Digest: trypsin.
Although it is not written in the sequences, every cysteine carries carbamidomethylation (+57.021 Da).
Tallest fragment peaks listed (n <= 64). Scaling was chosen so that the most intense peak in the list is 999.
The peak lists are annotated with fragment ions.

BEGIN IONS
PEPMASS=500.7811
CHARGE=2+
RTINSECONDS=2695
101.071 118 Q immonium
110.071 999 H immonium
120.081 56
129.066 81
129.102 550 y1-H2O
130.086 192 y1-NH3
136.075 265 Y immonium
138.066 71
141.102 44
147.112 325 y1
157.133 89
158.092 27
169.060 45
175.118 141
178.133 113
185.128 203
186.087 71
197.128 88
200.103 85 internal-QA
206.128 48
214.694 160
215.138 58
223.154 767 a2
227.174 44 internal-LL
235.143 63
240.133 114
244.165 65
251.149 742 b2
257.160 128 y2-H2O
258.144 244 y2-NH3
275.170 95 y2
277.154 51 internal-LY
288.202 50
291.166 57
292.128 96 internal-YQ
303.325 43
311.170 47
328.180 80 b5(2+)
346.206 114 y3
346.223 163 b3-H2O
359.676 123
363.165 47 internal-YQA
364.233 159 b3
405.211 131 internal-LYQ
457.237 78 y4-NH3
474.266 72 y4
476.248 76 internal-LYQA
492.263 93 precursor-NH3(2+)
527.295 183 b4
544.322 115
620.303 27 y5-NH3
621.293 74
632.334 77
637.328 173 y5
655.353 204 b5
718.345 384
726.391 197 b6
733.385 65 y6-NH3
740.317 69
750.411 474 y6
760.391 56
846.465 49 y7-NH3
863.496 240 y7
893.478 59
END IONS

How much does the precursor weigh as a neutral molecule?
That works out to 999.548 Da: (m/z − 1.00728) × 2.

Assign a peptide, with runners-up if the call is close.
HLLYQAQK
Confidence in the match: secure, 99%
Other candidates: none

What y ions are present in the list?
y1, y2, y3, y4, y5, y6 and y7.